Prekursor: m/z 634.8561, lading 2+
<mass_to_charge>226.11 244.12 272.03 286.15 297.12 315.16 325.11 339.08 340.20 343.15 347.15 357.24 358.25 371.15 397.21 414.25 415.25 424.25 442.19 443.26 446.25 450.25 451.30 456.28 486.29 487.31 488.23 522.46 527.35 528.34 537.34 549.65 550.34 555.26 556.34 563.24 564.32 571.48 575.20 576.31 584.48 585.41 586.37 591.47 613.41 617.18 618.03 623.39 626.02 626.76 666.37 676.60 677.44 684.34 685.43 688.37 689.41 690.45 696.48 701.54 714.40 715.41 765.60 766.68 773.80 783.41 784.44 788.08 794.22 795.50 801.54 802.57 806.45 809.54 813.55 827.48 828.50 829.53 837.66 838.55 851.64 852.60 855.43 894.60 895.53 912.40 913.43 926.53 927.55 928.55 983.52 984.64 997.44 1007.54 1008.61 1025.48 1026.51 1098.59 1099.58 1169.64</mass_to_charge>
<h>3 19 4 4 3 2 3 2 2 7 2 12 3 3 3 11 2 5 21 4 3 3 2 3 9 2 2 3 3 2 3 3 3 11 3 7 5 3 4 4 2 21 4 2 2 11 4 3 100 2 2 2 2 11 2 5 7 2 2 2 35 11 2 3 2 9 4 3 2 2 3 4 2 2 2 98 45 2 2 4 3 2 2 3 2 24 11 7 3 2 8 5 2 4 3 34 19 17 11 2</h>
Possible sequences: {"VADGVLEVEIPK": "99%"}
Elemental formula: C57H97N13O19
Monoisotopic mass: 1267.7024 Da
Intensity explained: 79%
Bond coverage: 10 of 11
Neutral mass: 1267.698 Da
Residues whose order the peaks leave open: P11-K12
Peak assignments:
- 244.12: y2 +PK
- 357.24: y3 +I
- 486.29: y4 +E
- 585.41: y5 +V
- 714.40: y6 +E
- 827.48: y7 +L
- 926.53: y8 +V
- 983.52: y9 +G
- 1098.59: y10 +D
- 1169.64: y11 +A
- 286.15: b3 +VAD
- 343.15: b4 +G
- 442.19: b5 +V
- 555.26: b6 +L
- 684.34: b7 +E
- 783.41: b8 +V
- 912.40: b9 +E
- 1025.48: b10 +I
- 226.11: y2-H2O
- 325.11: b4-H2O
- 424.25: b5-H2O
- 537.34: b6-H2O
- 666.37: b7-H2O
- 1007.54: b10-H2O
- 315.16: a4
- 527.35: a6
- 414.25: a5 or y7²⁺
- 626.02: precursor-H2O²⁺
- 358.25: y3 M+1
- 443.26: b5 M+1
- 487.31: y4 M+1
- 556.34: b6 M+1
- 586.37: y5 M+1
- 685.43: b7 M+1
- 715.41: y6 M+1
- 784.44: b8 M+1
- 828.50: y7 M+1
- 913.43: b9 M+1
- 927.55: y8 M+1
- 984.64: y9 M+1
- 1008.61: b10-H2O M+1
- 1026.51: b10 M+1
- 1099.58: y10 M+1

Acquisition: The sample was digested using trypsin. Which instrument and fragmentation? LTQ Orbitrap Velos and CID. Fragment masses are of low resolution, good to about 0.5 m/z.